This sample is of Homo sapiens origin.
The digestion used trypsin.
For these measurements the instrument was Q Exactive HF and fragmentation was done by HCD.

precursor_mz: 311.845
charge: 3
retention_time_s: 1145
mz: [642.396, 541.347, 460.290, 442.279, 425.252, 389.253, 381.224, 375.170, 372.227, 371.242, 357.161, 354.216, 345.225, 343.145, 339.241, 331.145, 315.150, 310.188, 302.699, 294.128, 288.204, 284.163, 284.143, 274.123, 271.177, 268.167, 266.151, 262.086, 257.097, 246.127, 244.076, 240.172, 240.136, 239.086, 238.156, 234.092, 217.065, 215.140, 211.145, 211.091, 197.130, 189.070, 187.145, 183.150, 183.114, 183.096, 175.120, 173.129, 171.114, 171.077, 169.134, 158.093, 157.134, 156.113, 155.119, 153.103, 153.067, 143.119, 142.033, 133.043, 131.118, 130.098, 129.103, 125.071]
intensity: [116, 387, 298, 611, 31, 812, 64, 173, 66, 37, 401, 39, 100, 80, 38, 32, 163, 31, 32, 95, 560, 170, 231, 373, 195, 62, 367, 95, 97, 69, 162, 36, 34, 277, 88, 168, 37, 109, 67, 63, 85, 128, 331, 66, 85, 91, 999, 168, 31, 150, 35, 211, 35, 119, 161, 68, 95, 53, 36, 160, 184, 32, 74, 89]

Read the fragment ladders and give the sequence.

The neutral mass is 932.513 Da for the 3+ precursor at m/z 311.845.

y ions: C-terminus first, starting mass water plus a proton (19.018):
y1 175.120: +156.102 = R
y2 288.204: +113.084 = L/I
y3 389.253: +101.049 = T
y4 460.290: +71.037 = A
Last y ion to MH+: 473.23 = a stretch that the mass alone does not identify

b series, read from the N-terminus, beginning at a proton (1.007):
b2 274.123: +273.116 = possibly C(+57.02) + L/I, or S + W (order not shown)
b3 375.170: +101.047 = T

Given the precursor mass, the b ion at 375.170 and the y ion at 460.290 break bonds that are 99.07 apart: V

From these steps alone: (273.116 Da)TVATLR. L stands for leucine or isoleucine, which have the same mass.

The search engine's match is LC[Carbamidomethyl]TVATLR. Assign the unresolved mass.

273.116 = LC[Carbamidomethyl] (calculated 273.115)
Whole peptide: calculated 932.511 Da, measured 932.513.

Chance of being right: 99%
Marked peaks:
175.120  y1
288.204  y2
389.253  y3
460.290  y4
274.123  b2
375.170  b3
158.093  y1-NH3
271.177  y2-NH3
371.242  y3-H2O
372.227  y3-NH3
442.279  y4-H2O
541.347  y5-H2O
642.396  y6-H2O
357.161  b3-H2O
246.127  a2
143.119  internal-VA-CO
171.114  internal-VA
187.145  internal-TL-CO
197.130  internal-TL-H2O
215.140  internal-TL
234.092  internal-C[Carbamidomethyl]T-CO
244.076  internal-C[Carbamidomethyl]T-H2O
262.086  internal-C[Carbamidomethyl]T
133.043  imm(C(cam))